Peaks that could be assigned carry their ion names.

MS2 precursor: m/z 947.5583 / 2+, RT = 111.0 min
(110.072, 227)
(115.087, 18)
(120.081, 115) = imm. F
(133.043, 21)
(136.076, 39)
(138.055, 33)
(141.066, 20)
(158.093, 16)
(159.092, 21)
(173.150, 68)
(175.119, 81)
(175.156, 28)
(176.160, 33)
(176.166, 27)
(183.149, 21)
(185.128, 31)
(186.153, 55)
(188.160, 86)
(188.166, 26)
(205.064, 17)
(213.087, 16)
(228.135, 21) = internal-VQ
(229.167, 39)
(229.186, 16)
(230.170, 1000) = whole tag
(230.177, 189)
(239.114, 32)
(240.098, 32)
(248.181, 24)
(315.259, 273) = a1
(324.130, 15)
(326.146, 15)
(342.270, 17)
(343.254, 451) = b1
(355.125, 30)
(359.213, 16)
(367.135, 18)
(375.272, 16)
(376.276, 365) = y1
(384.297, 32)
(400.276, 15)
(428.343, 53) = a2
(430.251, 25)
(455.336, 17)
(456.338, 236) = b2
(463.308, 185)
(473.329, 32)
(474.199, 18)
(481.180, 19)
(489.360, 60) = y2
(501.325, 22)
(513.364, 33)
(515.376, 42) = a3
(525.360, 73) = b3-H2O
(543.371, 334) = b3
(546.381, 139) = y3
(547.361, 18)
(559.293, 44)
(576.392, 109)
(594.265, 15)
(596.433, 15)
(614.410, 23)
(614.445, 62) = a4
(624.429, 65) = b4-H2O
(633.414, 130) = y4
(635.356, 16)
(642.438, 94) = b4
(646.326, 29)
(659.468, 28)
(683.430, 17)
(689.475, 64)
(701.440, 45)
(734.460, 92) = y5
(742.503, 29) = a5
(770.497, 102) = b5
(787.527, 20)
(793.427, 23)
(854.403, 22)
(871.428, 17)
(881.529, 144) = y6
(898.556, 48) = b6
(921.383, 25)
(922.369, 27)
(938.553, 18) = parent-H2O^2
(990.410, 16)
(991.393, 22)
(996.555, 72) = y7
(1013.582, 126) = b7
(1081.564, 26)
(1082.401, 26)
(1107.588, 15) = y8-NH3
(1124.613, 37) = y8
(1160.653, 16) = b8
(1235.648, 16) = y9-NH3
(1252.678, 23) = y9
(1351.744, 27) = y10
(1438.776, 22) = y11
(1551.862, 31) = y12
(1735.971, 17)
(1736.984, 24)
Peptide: [TMT6plex]-LLSVQQDFTSGLK[TMT6plex]
ID confidence: 99%
Chemical formula: C80[13C]8H146N18[15N]2O25
Theoretical neutral mass: 1893.0977 Da
Share of listed intensity explained: 64%
Precursor neutral mass: 1893.102 Da
Residues whose order the peaks leave open: none
Another precursor seems to contribute: [TMT6plex]-LGTLSLPLPPAQTSDR, charge 2, m/z 948.05; its peaks: y1 175.119, b2 400.276, b3 501.325, b4 614.410, b5 701.440, y8 871.428, y10 1081.564

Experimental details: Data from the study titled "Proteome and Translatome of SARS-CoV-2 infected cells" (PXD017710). Sample from Homo sapiens. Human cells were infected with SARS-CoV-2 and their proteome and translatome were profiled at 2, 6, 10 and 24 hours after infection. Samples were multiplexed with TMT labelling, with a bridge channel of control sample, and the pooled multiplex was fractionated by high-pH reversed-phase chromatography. Experimental condition: run type: fraction series; material: cells; fraction: 7. The digesting enzyme was trypsin. Fragmentation by HCD; spectra measured on Q Exactive HF.